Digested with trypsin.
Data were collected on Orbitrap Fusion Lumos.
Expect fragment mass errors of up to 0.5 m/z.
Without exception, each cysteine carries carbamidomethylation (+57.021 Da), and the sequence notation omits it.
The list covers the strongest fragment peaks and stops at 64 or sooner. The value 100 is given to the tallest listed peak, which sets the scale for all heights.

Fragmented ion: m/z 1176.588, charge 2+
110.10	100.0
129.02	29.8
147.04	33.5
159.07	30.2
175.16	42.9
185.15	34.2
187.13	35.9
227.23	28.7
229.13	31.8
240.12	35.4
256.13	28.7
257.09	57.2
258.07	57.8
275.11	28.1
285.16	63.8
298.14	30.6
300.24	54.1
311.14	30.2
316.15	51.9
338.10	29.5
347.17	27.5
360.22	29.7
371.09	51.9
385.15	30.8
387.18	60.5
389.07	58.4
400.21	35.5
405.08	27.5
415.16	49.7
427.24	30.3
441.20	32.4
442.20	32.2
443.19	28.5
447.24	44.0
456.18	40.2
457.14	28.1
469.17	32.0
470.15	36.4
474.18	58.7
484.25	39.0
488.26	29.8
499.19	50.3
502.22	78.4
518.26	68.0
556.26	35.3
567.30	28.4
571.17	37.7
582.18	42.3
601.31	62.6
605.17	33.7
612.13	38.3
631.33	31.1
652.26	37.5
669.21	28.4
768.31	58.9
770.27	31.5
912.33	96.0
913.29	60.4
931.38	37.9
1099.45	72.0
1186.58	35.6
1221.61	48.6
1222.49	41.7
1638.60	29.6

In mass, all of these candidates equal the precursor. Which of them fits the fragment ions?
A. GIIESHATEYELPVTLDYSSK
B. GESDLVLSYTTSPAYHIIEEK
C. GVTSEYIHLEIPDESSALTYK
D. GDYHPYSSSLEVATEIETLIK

Candidate B.

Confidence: very high, 99%
Peak annotations:
y1+: 147.04
y3+: 405.08
y4+: 518.26
y5+: 631.33
y6+: 768.31
y7+: 931.38
y9+: 1099.45
y10+: 1186.58
y14+: 1638.60
b2+: 187.13
b4+: 389.07
b5+: 502.22
b6+: 601.31
y1-H2O+: 129.02
b3-H2O+: 256.13
b4-H2O+: 371.09
b5-H2O+: 484.25
a2+: 159.07
a5+: 474.18
H immonium: 110.10